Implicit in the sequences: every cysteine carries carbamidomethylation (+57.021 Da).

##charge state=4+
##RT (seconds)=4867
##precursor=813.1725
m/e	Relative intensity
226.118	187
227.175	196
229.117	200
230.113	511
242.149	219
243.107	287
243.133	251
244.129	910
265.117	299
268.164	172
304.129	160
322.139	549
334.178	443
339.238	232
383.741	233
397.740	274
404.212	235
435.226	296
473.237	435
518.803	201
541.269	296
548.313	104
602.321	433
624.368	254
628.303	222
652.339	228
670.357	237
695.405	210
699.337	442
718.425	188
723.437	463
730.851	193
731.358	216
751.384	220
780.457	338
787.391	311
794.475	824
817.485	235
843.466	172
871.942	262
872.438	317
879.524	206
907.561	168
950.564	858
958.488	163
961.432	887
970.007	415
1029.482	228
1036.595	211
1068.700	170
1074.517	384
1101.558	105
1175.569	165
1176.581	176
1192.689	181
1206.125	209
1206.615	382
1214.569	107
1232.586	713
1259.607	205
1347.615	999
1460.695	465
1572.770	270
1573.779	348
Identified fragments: y(4) at 404.212, y(5) at 541.269, y(6) at 628.303, y(7) at 699.337, y(9) at 961.432, y(10) at 1074.517, y(11) at 1175.569, y(12) at 1232.586, y(13) at 1347.615, y(14) at 1460.695, y(14)^2 at 730.851, y(15) at 1573.779, y(15)^2 at 787.391, y(19)^2 at 1029.482, b(8) at 780.457, b(9) at 879.524, b(10) at 950.564, b(12) at 1192.689, y(12)-18 at 1214.569, b(6)-17^2 at 268.164, int. YTG-18 at 304.129, int. YTG at 322.139, int. PLK at 339.238, int. PLKGDI at 624.368, y(14)^2 iso1 at 731.358, y(11) iso1 at 1176.581
Top hit: GVPLKGDIVAIEYTGYLIDGTIFDASHAEGK (99%)
Modifications: none
Mass error: +0.1 ppm
From protein: peptidylprolyl isomerase (PTTT1_LOCUS37537, A0A8J9X628)
Residues: 18-48
Protein's organism: Phaeodactylum tricornutum
Precursor neutral mass: 3248.661 Da
Order taken from the database: G1-I8, I11-E12, Y13-Y16, F23-D24, A28-K31

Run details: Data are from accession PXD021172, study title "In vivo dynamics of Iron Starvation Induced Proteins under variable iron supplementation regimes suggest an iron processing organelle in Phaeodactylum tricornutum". Source organism: Phaeodactylum tricornutum. Sample conditions: material: cells. Digestion of the proteins employed trypsin. The experiment used Q Exactive Plus as its mass spectrometer.